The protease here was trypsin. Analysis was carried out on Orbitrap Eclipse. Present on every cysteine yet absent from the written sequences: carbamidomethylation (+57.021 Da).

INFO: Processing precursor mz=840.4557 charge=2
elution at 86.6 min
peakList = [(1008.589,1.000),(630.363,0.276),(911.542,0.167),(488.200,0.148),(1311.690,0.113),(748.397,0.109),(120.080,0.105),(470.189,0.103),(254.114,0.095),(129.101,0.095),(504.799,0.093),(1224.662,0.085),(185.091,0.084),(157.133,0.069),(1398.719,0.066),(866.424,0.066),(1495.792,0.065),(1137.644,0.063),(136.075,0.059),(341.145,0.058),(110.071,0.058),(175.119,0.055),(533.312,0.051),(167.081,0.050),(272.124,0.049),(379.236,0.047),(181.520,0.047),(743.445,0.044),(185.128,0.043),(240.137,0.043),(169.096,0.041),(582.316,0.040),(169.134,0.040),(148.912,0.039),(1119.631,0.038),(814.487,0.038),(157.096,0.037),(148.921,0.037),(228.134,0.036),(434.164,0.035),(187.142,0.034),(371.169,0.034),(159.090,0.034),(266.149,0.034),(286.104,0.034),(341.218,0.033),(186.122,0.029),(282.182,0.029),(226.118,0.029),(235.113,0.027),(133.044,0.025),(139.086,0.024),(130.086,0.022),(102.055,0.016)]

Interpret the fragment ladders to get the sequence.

Precursor at m/z 840.4557 and 2+, hence neutral mass 1678.897 Da.

y series, read from the C-terminus, starting from water plus a proton (19.018):
y? 533.312: +514.294 = unidentified residues
y? 630.363: +97.051 = P
y? 743.445: +113.082 = L/I
y? 814.487: +71.042 = A
y? 911.542: +97.055 = P
y? 1008.589: +97.047 = P
y? 1137.644: +129.055 = E
y? 1224.662: +87.018 = S
y? 1311.690: +87.028 = S
y? 1398.719: +87.029 = S
Intact peptide (MH+) less the final y ion: 281.19 = unidentified residues

b series, read from the N-terminus, starting from a proton (1.007):
b2 185.128: +184.121 = a mass that would fit A + L/I
b3 282.182: +97.054 = P
b? 866.424: +584.242 = unidentified residues

Sequence with mass gaps: [184.121]PSSSEPPALP[514.294]. Leu and Ile weigh the same, so both are written L.

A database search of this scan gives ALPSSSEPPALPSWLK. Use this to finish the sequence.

The gap of 184.121 is AL, calculated 184.121.
The gap of 514.294 is SWLK, calculated 514.290.
Calculated mass 1678.893 Da; observed 1678.897 Da.

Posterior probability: 0.99
Matched peaks: imm E at 102.055, y1-H2O at 129.101, y1-NH3 at 130.086, internal PS-CO at 157.096, a2 at 157.133, imm W at 159.090, internal PS-H2O at 167.081, internal PA at 169.096, internal PS at 185.091, b2 at 185.128, internal PSS-H2O at 254.114, internal PPA at 266.149, internal PSS at 272.124, b3 at 282.182, internal PSW at 371.169, internal PPAL at 379.236, internal PSSSE at 488.200, y9++ at 504.799, y4 at 533.312, y5 at 630.363, y6 at 743.445, y14++ at 748.397, y7 at 814.487, b9 at 866.424, y8 at 911.542, y9 at 1008.589, y10-H2O at 1119.631, y10 at 1137.644, y11 at 1224.662, y12 at 1311.690, y13 at 1398.719, y14 at 1495.792